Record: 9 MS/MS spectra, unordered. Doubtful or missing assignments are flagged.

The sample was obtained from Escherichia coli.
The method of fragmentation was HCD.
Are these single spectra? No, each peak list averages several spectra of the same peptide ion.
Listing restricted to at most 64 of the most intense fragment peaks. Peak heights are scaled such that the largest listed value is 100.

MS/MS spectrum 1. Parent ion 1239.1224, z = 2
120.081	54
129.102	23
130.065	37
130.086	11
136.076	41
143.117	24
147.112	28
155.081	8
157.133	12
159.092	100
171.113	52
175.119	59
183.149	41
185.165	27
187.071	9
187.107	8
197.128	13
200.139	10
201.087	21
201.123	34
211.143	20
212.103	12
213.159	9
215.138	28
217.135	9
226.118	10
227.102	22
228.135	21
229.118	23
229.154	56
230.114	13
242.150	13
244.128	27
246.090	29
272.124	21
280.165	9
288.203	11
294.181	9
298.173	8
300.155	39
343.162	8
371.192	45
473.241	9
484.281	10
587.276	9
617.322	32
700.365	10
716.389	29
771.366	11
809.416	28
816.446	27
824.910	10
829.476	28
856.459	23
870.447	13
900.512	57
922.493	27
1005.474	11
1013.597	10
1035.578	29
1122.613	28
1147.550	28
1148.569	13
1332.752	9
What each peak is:
| m/z | ion |
|---|---|
| 175.119 | y1 +R |
| 288.203 | y2 +L |
| 617.322 | y5 +AEE |
| 716.389 | y6 +V |
| 829.476 | y7 +L |
| 900.512 | y8 +A |
| 1013.597 | y9 +I |
| 242.150 | b2 +IQ |
| 371.192 | b3 +E |
| 484.281 | b4 +L |
Top hit: IQELMSQGM[+15.9949]SSGQAIALVAEELR - 0.70; alternatively IQELM[+15.9949]SQGMSSGQAIALVAEELR - 0.20
Localization is not certain.

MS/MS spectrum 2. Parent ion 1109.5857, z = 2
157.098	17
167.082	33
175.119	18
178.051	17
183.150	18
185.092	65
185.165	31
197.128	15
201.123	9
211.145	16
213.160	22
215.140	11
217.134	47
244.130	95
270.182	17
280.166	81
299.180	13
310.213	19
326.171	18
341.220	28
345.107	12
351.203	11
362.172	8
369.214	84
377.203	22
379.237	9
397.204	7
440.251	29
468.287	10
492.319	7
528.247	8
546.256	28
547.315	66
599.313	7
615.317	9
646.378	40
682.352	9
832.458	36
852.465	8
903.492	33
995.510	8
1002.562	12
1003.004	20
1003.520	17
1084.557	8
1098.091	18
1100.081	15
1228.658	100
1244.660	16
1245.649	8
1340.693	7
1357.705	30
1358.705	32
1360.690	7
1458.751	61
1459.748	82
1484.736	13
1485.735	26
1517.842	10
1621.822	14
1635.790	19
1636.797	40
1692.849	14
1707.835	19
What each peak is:
| m/z | ion |
|---|---|
| 377.203 | y3 +TEK |
| 547.315 | y5 +GL |
| 646.378 | y6 +V |
| 832.458 | y7 +W |
| 903.492 | y8 +A |
| 1002.562 | y9 +V |
| 1228.658 | y11 +PE |
| 1357.705 | y12 +E |
| 1458.751 | y13 +T |
| 1003.520 | y18^2 |
| 213.160 | b2 +VI |
| 310.213 | b3 +P |
| 379.237 | b4-H2O |
| 492.319 | b5-H2O |
| 185.165 | a2 |
| 270.182 | internal VGL |
| 326.171 | internal PEV |
| 369.214 | internal PSIA |
| 397.204 | internal PEVA |
| 682.352 | internal PEVAWV |
| 1358.705 | y12+i |
| 1459.748 | y13+i |
Top hit: VIPSIAY[+15.9949]TEPEVAWVGLTEK - 0.99
Taxon: Escherichia coli

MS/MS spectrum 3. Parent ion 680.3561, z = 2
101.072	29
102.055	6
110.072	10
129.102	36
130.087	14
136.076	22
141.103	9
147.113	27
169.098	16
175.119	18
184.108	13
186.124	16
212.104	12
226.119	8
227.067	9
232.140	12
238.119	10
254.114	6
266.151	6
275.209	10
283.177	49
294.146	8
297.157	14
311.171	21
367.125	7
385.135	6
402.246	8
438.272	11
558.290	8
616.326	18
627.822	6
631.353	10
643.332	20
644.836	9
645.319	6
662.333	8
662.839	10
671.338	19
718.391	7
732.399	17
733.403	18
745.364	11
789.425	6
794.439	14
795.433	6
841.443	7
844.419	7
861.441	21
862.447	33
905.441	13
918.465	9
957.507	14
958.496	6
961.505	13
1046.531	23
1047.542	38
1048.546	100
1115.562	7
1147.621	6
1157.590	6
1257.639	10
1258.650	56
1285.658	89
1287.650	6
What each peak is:
| m/z | ion |
|---|---|
| 147.113 | y1 +K |
| 718.391 | y7 |
| 789.425 | y8 +A |
| 918.465 | y9 +E |
| 1046.531 | y11 +GA |
| 616.326 | y12^2 +K[+57.0215] |
| 644.836 | y13^2 +G |
| 129.102 | y1-H2O |
| 130.087 | y1-NH3 |
| 297.157 | b3-NH3 |
| 101.072 | a2 |
| 102.055 | imm E |
Top hit: AGK[+57.0215]GAEAMQAAGLK - 0.70; alternatively [+57.0215]-AGKGAEAMQAAGLK - 0.25
Localization is not certain.
Taxon: Escherichia coli

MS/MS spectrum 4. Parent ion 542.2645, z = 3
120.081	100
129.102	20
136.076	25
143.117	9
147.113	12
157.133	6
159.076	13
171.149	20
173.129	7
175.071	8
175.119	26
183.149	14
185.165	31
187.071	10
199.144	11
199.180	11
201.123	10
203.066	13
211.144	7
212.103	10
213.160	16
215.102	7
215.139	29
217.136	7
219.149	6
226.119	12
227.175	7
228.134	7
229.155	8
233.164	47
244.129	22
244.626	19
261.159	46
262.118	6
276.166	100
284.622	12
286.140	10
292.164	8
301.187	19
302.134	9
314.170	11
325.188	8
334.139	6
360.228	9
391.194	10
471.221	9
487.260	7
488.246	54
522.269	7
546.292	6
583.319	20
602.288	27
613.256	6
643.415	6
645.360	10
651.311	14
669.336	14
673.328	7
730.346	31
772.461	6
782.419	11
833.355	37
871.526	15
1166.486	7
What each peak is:
| m/z | ion |
|---|---|
| 175.119 | y1 +R |
| 276.166 | y2 +T |
| 391.194 | y3 +D |
| 488.246 | y4 +P |
| 244.626 | y4^2 |
| 602.288 | y5 +N |
| 673.328 | y6 +A |
| 730.346 | y7 +G |
| 833.355 | y8 +C |
| 1166.486 | y11 +DAF |
| 261.159 | b2 +LF |
| 360.228 | b3 +V |
| 645.360 | b6 +VDA |
| 471.221 | y4-NH3 |
| 233.164 | a2 |
| 159.076 | internal DA-CO |
| 171.149 | internal VV-CO |
| 187.071 | internal DA |
| 199.144 | internal VV |
| 212.103 | internal NP |
| 215.102 | internal VD |
| 286.140 | internal VDA |
| 314.170 | internal VVD |
| 334.139 | internal DAF |
| 120.081 | imm F |
Top hit: LFVVDAFCGANPDTR - 0.99
Taxon: Escherichia coli

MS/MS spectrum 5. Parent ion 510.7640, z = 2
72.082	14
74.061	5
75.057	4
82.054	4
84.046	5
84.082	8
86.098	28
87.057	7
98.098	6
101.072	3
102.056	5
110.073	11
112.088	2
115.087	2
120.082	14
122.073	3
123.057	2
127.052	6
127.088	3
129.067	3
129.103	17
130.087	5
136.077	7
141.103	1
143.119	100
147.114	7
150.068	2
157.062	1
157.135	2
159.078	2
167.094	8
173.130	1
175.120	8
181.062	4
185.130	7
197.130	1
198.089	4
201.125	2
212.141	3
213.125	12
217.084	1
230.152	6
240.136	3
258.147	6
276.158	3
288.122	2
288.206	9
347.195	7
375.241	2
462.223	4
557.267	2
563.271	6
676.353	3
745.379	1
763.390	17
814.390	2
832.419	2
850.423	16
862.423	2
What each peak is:
| m/z | ion |
|---|---|
| 147.114 | y1 +K |
| 276.158 | y2 +E |
| 347.195 | y3 +A |
| 462.223 | y4 +D |
| 563.271 | y5 +T |
| 676.353 | y6 +L |
| 763.390 | y7 +S |
| 850.423 | y8 +S |
| 258.147 | b2 +[+57.0215]-LS |
| 745.379 | b7 |
| 129.103 | y1-H2O |
| 130.087 | y1-NH3 |
| 832.419 | y8-H2O |
| 240.136 | b2-H2O |
| 143.119 | a1 |
| 230.152 | a2 |
| 173.130 | internal SL-CO |
| 201.125 | internal SL |
| 217.084 | internal TD |
| 288.122 | internal TDA |
| 74.061 | imm T |
| 84.046 | imm E-H2O |
| 84.082 | imm K-NH3 |
| 86.098 | imm L/I |
| 102.056 | imm E |
Top hit: [+57.0215]-LSSLTDAEK - 0.99
Taxon: Escherichia coli

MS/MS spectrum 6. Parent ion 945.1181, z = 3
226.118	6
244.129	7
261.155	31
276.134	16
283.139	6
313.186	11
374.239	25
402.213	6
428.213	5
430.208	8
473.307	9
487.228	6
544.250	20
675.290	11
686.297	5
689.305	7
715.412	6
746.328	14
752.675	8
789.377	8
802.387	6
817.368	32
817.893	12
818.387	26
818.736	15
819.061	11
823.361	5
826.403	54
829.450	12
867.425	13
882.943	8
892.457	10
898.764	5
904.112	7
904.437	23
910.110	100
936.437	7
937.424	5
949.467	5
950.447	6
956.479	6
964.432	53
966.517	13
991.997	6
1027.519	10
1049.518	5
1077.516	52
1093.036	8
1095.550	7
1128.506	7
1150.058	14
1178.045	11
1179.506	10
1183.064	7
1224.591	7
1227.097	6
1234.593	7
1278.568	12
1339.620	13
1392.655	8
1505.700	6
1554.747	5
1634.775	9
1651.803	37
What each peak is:
| m/z | ion |
|---|---|
| 261.155 | y2 +NK |
| 374.239 | y3 +L |
| 473.307 | y4 +V |
| 715.412 | y6 +NQ |
| 829.450 | y7 +N |
| 966.517 | y8 +H |
| 1095.550 | y9 +E |
| 1224.591 | y10 +E |
| 1339.620 | y11 +D |
| 1554.747 | y13 +SK |
| 1651.803 | y14 +P |
| 826.403 | y14^2 |
| 882.943 | y15^2 +I |
| 956.479 | y16^2 +F |
| 991.997 | y17^2 +A |
| 1027.519 | y18^2 +A |
| 1093.036 | y19^2 +M |
| 1150.058 | y21^2 +GG |
| 276.134 | b3 +GAF |
| 244.129 | y2-NH3 |
| 1634.775 | y14-NH3 |
| 817.893 | y14-NH3^2 |
| 313.186 | internal PSK |
| 428.213 | internal PSKD |
| 686.297 | internal PSKDEE |
Top hit: GAFAM[+57.0215]GGMAAFIPSKDEEHNNQVLNK - 0.95
Taxon: Escherichia coli

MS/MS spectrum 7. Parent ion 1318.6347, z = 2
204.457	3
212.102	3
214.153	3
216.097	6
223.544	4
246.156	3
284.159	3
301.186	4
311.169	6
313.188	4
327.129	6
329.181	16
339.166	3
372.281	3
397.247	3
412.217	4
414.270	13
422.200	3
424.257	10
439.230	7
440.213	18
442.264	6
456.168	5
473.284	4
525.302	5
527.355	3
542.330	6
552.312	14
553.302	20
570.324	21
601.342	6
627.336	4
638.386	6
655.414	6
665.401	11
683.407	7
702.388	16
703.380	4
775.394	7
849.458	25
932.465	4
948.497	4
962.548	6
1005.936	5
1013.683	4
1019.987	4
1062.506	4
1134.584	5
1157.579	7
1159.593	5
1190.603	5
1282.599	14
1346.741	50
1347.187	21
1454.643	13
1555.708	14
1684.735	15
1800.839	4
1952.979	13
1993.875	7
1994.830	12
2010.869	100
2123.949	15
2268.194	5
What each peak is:
| m/z | ion |
|---|---|
| 246.156 | y2 +AR |
| 473.284 | y4 +NL |
| 601.342 | y5 +Q |
| 702.388 | y6 +T |
| 849.458 | y7 +F |
| 962.548 | y8 +L |
| 329.181 | b4 |
| 442.264 | b5 +L |
| 570.324 | b6 +Q |
| 683.407 | b7 +L |
| 311.169 | b4-H2O |
| 424.257 | b5-H2O |
| 552.312 | b6-H2O |
| 553.302 | b6-NH3 |
| 665.401 | b7-H2O |
| 301.186 | a4 |
| 414.270 | a5 |
| 542.330 | a6 |
| 655.414 | a7 |
| 216.097 | internal TGG |
| 327.129 | internal PND |
| 440.213 | internal LPND |
| 456.168 | internal PNDE |
| 703.380 | y6+i |
Top hit: LTGGLQLPNDETGDC[+31.9898]QLFTQNLAR - 0.90
Taxon: Escherichia coli

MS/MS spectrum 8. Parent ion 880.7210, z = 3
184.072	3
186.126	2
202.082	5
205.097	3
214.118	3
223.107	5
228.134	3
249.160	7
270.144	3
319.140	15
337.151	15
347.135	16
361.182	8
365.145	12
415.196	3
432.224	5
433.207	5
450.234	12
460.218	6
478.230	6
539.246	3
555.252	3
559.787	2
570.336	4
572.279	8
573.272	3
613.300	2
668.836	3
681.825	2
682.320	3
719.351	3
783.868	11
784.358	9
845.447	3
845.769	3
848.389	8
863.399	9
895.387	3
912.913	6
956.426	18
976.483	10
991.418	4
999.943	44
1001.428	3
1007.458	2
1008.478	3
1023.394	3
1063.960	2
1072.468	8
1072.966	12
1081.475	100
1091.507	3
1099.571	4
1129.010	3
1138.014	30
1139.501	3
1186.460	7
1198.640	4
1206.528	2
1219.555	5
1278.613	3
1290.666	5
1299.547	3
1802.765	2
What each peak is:
| m/z | ion |
|---|---|
| 361.182 | y3 +GER |
| 572.279 | y5 +PN |
| 719.351 | y6 +F |
| 863.399 | y8 +GS |
| 976.483 | y9 +I |
| 1091.507 | y10 +D |
| 1206.528 | y11 +D |
| 682.320 | y12^2 +R[+0.9840] |
| 784.358 | y14^2 +GF |
| 202.082 | b3 +GGS |
| 365.145 | b4 +Y |
| 478.230 | b5 +I |
| 555.252 | y5-NH3 |
| 1072.966 | y19-H2O^2 |
| 184.072 | b3-H2O |
| 347.135 | b4-H2O |
| 460.218 | b5-H2O |
| 337.151 | a4 |
| 450.234 | a5 |
| 573.272 | y5+i |
Top hit: GGSYIYSSEEGFR[+0.9840]DDIGSFPNGER - 0.99
Taxon: Escherichia coli

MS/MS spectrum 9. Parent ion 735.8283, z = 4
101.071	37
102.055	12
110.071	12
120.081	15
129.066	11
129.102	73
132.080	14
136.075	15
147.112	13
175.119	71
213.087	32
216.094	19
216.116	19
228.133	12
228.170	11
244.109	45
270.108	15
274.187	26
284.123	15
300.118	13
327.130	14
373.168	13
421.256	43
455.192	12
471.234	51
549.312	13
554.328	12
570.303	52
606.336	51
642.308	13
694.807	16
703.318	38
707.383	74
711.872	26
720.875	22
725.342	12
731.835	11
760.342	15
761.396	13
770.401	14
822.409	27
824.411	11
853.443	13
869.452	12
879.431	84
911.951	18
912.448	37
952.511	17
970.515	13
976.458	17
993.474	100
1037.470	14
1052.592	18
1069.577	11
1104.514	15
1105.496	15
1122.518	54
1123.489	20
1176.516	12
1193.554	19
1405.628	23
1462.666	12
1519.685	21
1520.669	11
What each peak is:
| m/z | ion |
|---|---|
| 175.119 | y1 +R |
| 274.187 | y2 +V |
| 421.256 | y3 +F |
| 549.312 | y4 +Q |
| 606.336 | y5 +G |
| 707.383 | y6 +T |
| 822.409 | y7 +D |
| 879.431 | y8 +G |
| 993.474 | y9 +N |
| 1122.518 | y10 +E |
| 1193.554 | y11 +A |
| 1405.628 | y13 +PD |
| 703.318 | y13^2 |
| 1462.666 | y14 +G |
| 731.835 | y14^2 |
| 1519.685 | y15 +G |
| 760.342 | y15^2 |
| 1104.514 | y10-H2O |
| 1105.496 | y10-NH3 |
| 694.807 | y13-NH3^2 |
| 129.066 | internal GA |
| 213.087 | internal PD |
| 216.094 | internal NT |
| 270.108 | internal GPD |
| 284.123 | internal PDA |
| 327.130 | internal GGPD |
| 101.071 | imm Q |
| 102.055 | imm E |
| 120.081 | imm F |
| 1520.669 | y15+i |
Top hit: SGAM[+15.9949]ATDTVVNTGAEGGPDAENGDTGQFVR - 0.99